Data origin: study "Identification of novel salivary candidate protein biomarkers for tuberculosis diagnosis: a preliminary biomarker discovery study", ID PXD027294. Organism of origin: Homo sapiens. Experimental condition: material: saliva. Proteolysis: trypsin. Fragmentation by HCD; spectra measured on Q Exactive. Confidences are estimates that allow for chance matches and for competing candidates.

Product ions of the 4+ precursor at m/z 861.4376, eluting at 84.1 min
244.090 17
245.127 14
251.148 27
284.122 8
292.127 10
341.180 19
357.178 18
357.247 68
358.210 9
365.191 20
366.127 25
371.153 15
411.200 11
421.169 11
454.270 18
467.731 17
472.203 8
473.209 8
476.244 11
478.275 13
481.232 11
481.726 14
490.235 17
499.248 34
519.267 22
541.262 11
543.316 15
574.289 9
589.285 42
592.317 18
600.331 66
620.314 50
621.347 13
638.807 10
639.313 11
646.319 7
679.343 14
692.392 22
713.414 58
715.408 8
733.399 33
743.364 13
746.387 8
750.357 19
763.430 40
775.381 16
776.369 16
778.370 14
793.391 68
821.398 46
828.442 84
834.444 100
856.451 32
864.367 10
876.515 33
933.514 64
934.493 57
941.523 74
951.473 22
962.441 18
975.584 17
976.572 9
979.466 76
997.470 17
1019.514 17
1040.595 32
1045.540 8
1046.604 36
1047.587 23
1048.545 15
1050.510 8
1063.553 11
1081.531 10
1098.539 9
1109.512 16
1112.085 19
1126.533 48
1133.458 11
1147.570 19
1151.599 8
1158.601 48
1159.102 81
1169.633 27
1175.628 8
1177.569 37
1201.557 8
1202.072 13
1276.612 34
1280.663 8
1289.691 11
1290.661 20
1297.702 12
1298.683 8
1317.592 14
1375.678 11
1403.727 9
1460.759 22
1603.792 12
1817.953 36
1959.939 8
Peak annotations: 357.25 = y(3) +PIK | 600.33 = y(6) +GGE | 713.41 = y(7) +L | 828.44 = y(8) +D | 941.52 = y(9) +I | 1040.60 = y(10) +V | 1169.63 = y(11) +E | 1297.70 = y(12) +Q | 1460.76 = y(13) +Y | 1817.95 = y(16) +PFI | 1158.60 = y(21)^2 | 251.15 = b(2) +LH | 365.19 = b(3) +N | 478.28 = b(4) +L | 592.32 = b(5) +N | 679.34 = b(6) +S | 793.39 = b(7) +N | 979.47 = b(8) +W | 490.24 = b(8)^2 | 1126.53 = b(9) +F | 1280.66 = y(12)-NH3 | 775.38 = b(7)-H2O | 776.37 = b(7)-NH3 | 962.44 = b(8)-NH3 | 481.23 = b(8)-H2O^2 | 481.73 = b(8)-NH3^2 | 1109.51 = b(9)-NH3 | 951.47 = a(8) | 1098.54 = a(9) | 244.09 = internal GGE | 284.12 = internal PEG | 358.21 = internal PFI | 371.15 = internal PEGS | 421.17 = internal YQE | 499.25 = internal PEGSK | 778.37 = internal PFIYQE | 1159.10 = y(21)^2+i
Best match: LHNLNSNWFPEGSKPFIYQEVIDLGGEPIK picked at isotope +1, likely; LHNLNSNWFPEGSKPFIYQ(deam)EVIDLGGEPIK, long shot
The extra dalton could be deamidation or an isotope peak.